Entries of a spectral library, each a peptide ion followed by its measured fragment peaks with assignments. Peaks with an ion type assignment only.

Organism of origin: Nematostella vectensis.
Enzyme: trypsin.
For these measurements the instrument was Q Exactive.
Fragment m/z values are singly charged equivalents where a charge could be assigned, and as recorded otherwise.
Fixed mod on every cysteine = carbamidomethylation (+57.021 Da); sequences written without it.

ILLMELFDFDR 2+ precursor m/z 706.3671
m/z = 102.055 rel = 9 annotation = imm. E; m/z = 104.053 rel = 7 annotation = imm. M; m/z = 120.081 rel = 59 annotation = imm. F;
m/z = 175.119 rel = 35 annotation = y1; m/z = 199.180 rel = 89 annotation = a2; m/z = 217.137 rel = 18 annotation = int LM-CO;
m/z = 227.175 rel = 100 annotation = b2; m/z = 233.165 rel = 25 annotation = int LF-CO; m/z = 245.131 rel = 13 annotation = int LM;
m/z = 261.091 rel = 10 annotation = int ME; m/z = 261.159 rel = 10 annotation = int LF; m/z = 340.259 rel = 23 annotation = b3;
m/z = 374.175 rel = 12 annotation = int LME; m/z = 437.214 rel = 30 annotation = y3; m/z = 487.258 rel = 7 annotation = int LLME;
m/z = 552.240 rel = 16 annotation = y4; m/z = 699.309 rel = 44 annotation = y5; m/z = 812.393 rel = 48 annotation = y6;
m/z = 923.424 rel = 8 annotation = y7-H2O; m/z = 941.433 rel = 60 annotation = y7; m/z = 1072.474 rel = 76 annotation = y8;
m/z = 1185.562 rel = 79 annotation = y9; m/z = 1298.641 rel = 11 annotation = y10
Match confidence: 0.99

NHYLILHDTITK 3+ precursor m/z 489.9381
m/z = 110.072 rel = 54 annotation = imm. H; m/z = 129.102 rel = 100 annotation = y1-H2O; m/z = 130.086 rel = 32 annotation = y1-NH3;
m/z = 136.076 rel = 42 annotation = imm. Y; m/z = 147.113 rel = 35 annotation = y1; m/z = 235.083 rel = 25 annotation = b2-NH3;
m/z = 248.160 rel = 13 annotation = y2; m/z = 252.109 rel = 28 annotation = b2; m/z = 253.093 rel = 8 annotation = int HD;
m/z = 415.170 rel = 9 annotation = b3; m/z = 484.261 rel = 10 annotation = prec-NH3+++; m/z = 545.769 rel = 11 annotation = b9-NH3++;
m/z = 577.315 rel = 13 annotation = y5; m/z = 641.336 rel = 9 annotation = b5; m/z = 714.377 rel = 36 annotation = y6;
m/z = 737.385 rel = 13 annotation = b6-NH3; m/z = 1006.507 rel = 13 annotation = b8; m/z = 1107.552 rel = 18 annotation = b9;
m/z = 1353.749 rel = 14 annotation = y11
Match confidence: 0.99

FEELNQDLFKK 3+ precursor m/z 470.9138
m/z = 102.055 rel = 6 annotation = imm. E; m/z = 120.081 rel = 100 annotation = imm. F; m/z = 129.102 rel = 22 annotation = y1-H2O;
m/z = 130.086 rel = 6 annotation = y1-NH3; m/z = 147.113 rel = 9 annotation = y1; m/z = 215.139 rel = 23 annotation = int EL-CO;
m/z = 225.123 rel = 5 annotation = int EL-H2O; m/z = 243.134 rel = 7 annotation = int EL; m/z = 249.123 rel = 26 annotation = a2;
m/z = 259.092 rel = 6 annotation = int EE; m/z = 275.207 rel = 7 annotation = y2; m/z = 277.119 rel = 15 annotation = b2;
m/z = 406.160 rel = 5 annotation = b3; m/z = 422.275 rel = 6 annotation = y3; m/z = 446.745 rel = 5 annotation = y7++;
m/z = 503.289 rel = 6 annotation = y8++; m/z = 535.362 rel = 4 annotation = y4; m/z = 650.393 rel = 8 annotation = y5;
m/z = 892.486 rel = 11 annotation = y7; m/z = 1116.600 rel = 12 annotation = y9-H2O; m/z = 1263.654 rel = 7 annotation = y10
Match confidence: 0.99

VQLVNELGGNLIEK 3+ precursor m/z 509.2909
m/z = 129.102 rel = 12 annotation = y1-H2O; m/z = 130.086 rel = 6 annotation = y1-NH3; m/z = 147.113 rel = 9 annotation = y1;
m/z = 185.165 rel = 9 annotation = int LV-CO; m/z = 211.108 rel = 6 annotation = b2-NH3; m/z = 213.160 rel = 5 annotation = int LV;
m/z = 228.134 rel = 29 annotation = b2; m/z = 229.093 rel = 12 annotation = int GGN; m/z = 244.093 rel = 10 annotation = int NE;
m/z = 258.145 rel = 10 annotation = y2-H2O; m/z = 276.156 rel = 11 annotation = y2; m/z = 327.203 rel = 5 annotation = int LVN;
m/z = 341.218 rel = 28 annotation = b3; m/z = 342.178 rel = 20 annotation = int LGGN; m/z = 389.239 rel = 11 annotation = y3;
m/z = 440.287 rel = 9 annotation = b4; m/z = 455.260 rel = 7 annotation = int QLVN; m/z = 456.247 rel = 8 annotation = int LVNE;
m/z = 554.331 rel = 6 annotation = b5; m/z = 666.346 rel = 13 annotation = b6-NH3; m/z = 673.388 rel = 11 annotation = y6;
m/z = 683.372 rel = 25 annotation = b6; m/z = 730.409 rel = 100 annotation = y7; m/z = 843.494 rel = 9 annotation = y8
Match confidence: 0.99

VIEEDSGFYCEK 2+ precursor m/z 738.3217
m/z = 129.102 rel = 45 annotation = y1-H2O; m/z = 130.086 rel = 7 annotation = y1-NH3; m/z = 147.113 rel = 11 annotation = y1;
m/z = 185.165 rel = 100 annotation = a2; m/z = 213.160 rel = 40 annotation = b2; m/z = 215.139 rel = 16 annotation = int IE-CO;
m/z = 241.082 rel = 9 annotation = int EE-H2O; m/z = 243.133 rel = 18 annotation = int IE; m/z = 259.091 rel = 9 annotation = int EE;
m/z = 342.199 rel = 7 annotation = b3; m/z = 436.186 rel = 20 annotation = y3; m/z = 599.249 rel = 21 annotation = y4;
m/z = 803.338 rel = 14 annotation = y6; m/z = 890.368 rel = 16 annotation = y7; m/z = 1005.392 rel = 20 annotation = y8;
m/z = 1134.443 rel = 14 annotation = y9; m/z = 1263.485 rel = 56 annotation = y10
Match confidence: 0.99